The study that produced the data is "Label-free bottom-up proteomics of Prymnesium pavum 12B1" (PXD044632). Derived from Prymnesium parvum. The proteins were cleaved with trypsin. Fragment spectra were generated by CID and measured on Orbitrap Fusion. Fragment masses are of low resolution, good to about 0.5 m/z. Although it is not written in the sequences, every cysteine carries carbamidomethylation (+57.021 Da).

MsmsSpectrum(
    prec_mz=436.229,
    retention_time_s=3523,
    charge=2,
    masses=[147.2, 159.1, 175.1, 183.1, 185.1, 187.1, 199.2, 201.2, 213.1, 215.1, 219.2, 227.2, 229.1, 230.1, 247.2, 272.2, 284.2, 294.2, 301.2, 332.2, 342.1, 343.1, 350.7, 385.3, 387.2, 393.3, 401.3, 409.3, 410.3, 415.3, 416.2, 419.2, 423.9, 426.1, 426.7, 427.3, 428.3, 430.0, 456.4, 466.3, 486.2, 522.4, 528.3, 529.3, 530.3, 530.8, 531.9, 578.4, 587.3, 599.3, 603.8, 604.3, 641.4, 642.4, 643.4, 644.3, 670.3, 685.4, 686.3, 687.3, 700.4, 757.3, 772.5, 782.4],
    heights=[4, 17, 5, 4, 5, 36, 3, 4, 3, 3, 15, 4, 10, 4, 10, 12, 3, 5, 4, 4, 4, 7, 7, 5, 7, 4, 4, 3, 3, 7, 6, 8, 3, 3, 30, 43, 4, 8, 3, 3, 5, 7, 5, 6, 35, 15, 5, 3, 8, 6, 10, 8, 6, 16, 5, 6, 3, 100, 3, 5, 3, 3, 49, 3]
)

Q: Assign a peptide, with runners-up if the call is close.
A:
1. VSYEVFK - almost certain

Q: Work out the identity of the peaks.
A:
m/z 685.4: y5
m/z 772.5: y6
m/z 427.3: precursor-H2O^2
m/z 187.1: b2
m/z 159.1: a2
m/z 522.4: y4
m/z 294.2: y2
m/z 147.2: y1
m/z 332.2: b3-H2O
m/z 393.3: y3
m/z 686.3: y5+i
m/z 578.4: b5